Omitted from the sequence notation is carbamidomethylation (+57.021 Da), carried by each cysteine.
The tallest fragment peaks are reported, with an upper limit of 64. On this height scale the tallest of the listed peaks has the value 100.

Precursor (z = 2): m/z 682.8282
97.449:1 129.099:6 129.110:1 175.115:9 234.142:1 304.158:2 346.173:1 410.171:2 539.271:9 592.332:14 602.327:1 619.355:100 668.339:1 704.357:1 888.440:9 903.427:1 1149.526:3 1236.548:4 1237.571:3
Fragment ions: {"304.158": "y2 +ER", "704.357": "y6", "888.440": "y8 +PS", "1149.526": "y10 +TC", "1236.548": "y11 +S"}
Ranked matches: {"KSTCPSTLGEER": "highly likely"}
PTMs: only the fixed ones | Elemental formula: C54H93N17O22S | Theoretical neutral mass: 1363.6402 Da | Share of listed intensity explained: 11% | Cleavages seen: 5 of 11 | From protein: Probable thioesterase PNKD (Pnkd, Q69ZP3) | Protein positions: 326-337 | Organism: Mus musculus | Precursor neutral mass: 1363.642 Da | Residues the ladder does not order: T3-C4, P5-S6, T7-E10, E11-R12

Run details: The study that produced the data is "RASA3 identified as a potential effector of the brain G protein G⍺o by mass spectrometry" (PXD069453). Taxonomy: Mus musculus. The sample: material: whole brain lysate immunoprecipitate; treatment: control IgG IP; extract: gel plug in-gel tryptic digest. Digested with trypsin. The data come from Q Exactive Plus.